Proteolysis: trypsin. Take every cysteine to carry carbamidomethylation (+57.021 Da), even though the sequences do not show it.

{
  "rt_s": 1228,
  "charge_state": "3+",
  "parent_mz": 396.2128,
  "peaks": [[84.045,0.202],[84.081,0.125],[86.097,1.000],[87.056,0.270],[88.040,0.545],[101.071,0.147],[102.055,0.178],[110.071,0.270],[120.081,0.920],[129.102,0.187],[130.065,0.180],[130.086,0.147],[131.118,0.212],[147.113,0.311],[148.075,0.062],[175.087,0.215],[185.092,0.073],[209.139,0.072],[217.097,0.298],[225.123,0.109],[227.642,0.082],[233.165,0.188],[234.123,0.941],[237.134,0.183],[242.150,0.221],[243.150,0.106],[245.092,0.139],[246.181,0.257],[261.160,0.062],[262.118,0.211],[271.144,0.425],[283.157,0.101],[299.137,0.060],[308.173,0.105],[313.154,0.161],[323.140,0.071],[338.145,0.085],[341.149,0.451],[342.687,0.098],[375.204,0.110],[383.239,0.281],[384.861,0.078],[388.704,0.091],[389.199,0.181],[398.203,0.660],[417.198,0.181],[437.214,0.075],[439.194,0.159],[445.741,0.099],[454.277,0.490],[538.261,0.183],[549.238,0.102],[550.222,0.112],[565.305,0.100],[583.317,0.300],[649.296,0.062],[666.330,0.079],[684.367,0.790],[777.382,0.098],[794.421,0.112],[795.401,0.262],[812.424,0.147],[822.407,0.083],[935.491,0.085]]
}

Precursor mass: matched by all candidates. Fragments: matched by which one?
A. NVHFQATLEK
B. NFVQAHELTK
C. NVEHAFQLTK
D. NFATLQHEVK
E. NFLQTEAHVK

E
How many b and y ions match? 1 for A, 2 for B, 1 for C, 3 for D and 11 for E.

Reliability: high
Fragment annotation: 86.097 = immonium L/I, 234.123 = a2, 120.081 = immonium F, 684.367 = y6, 398.203 = y7-NH3++, 454.277 = y4, 147.113 = y1, 583.317 = y5, 383.239 = y3, 87.056 = a1, 110.071 = immonium H, 795.401 = y7-NH3, 246.181 = y2, 242.150 = int. LQ, 262.118 = b2, 84.045 = immonium E-H2O, 233.165 = int. FL-CO, 129.102 = y1-H2O, 237.134 = int. HV, 102.055 = immonium E, 439.194 = int. TEAH, 130.086 = y1-NH3, 101.071 = immonium Q, 812.424 = y7, 245.092 = b2-NH3, 84.081 = immonium K-NH3, 794.421 = y7-H2O, 375.204 = b3, 308.173 = int. AHV, 283.157 = y5-H2O++, 565.305 = y5-H2O, 342.687 = y6++, 338.145 = int. EAH, 227.642 = y4++, 437.214 = int. EAHV, 209.139 = int. HV-CO, 261.160 = int. FL